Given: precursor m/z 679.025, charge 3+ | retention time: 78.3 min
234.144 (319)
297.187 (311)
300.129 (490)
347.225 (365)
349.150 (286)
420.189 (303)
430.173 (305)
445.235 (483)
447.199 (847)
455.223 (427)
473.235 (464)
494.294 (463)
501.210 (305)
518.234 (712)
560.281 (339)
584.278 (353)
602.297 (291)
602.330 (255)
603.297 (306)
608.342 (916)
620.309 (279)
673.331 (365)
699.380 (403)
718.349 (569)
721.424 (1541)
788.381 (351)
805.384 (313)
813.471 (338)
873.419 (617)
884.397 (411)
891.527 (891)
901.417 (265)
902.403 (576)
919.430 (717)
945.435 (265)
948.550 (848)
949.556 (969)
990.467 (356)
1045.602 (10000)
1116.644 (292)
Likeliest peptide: GGSASIFANNAPGGIINFISK
Certainty: firm
Modified residues: none
Chemical formula: C91H143N25O28
Share of listed intensity explained: 77%
Backbone bonds with an ion: 12 of 20
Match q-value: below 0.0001
Neutral mass: 2034.053 Da
Order taken from the database: G1-I6, A8-N9, G14-I15, S20-K21
Matched peaks:
y2	234.144
internal ANN	300.129
y3	347.225
internal FANN	447.199
b6-H2O	455.223
b6	473.235
y4	494.294
b7-H2O	602.297
y5	608.342
b7	620.309
b8-H2O	673.331
y14-H2O 2+	699.380
y6	721.424
b9	805.384
y8	891.527
b10-H2O	901.417
b10-NH3	902.403
b10	919.430
y9	948.550
y9 isotope	949.556
b11	990.467
y10	1045.602
y11	1116.644

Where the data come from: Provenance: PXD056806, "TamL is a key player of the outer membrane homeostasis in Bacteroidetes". The material is from Flavobacterium johnsoniae. Experimental condition: medium: CYE medium. For digestion, trypsin was used. The spectra were recorded on timsTOF Pro.